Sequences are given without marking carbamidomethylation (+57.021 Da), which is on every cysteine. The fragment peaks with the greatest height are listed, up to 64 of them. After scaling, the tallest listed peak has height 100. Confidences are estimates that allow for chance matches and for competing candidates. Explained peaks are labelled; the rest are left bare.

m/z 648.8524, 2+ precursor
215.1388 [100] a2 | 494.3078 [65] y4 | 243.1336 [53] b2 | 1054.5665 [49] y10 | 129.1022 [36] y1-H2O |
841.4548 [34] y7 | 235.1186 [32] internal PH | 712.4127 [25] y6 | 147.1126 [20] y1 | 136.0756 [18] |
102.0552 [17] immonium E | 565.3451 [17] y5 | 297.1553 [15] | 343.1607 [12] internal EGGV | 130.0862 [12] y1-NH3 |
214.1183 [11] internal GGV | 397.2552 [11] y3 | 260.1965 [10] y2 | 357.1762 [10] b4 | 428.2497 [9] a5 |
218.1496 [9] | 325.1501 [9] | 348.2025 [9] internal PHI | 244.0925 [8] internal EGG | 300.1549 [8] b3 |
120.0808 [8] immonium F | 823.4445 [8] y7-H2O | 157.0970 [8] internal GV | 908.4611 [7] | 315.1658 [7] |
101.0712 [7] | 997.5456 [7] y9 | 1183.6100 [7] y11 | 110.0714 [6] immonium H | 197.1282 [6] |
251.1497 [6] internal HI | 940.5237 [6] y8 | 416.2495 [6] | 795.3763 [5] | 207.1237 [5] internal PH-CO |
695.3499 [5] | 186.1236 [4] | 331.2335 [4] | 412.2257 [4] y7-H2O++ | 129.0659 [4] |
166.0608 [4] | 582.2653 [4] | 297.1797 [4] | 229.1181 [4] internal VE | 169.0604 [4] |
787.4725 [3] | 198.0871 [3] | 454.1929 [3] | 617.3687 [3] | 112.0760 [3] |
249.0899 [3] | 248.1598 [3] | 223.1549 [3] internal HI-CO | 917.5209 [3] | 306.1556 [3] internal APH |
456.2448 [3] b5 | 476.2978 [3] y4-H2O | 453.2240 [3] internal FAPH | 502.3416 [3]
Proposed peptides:
- LEGGVEFAPHIK [firm]
Molecular formula: C60H93N15O17; Calculated mass: 1295.6874 Da; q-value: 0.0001; Precursor neutral mass: 1295.690 Da; Residues whose order the peaks leave open: none

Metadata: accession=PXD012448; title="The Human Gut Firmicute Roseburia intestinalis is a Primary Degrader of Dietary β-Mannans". organism=Roseburia intestinalis L1-82. The sample: strain: L1-82; genome: PRJNA30005; medium: YCFA with 0.5% glucose; time: mid-exponential phase. Enzyme used for proteolysis: trypsin. Instrument: Q Exactive, HCD.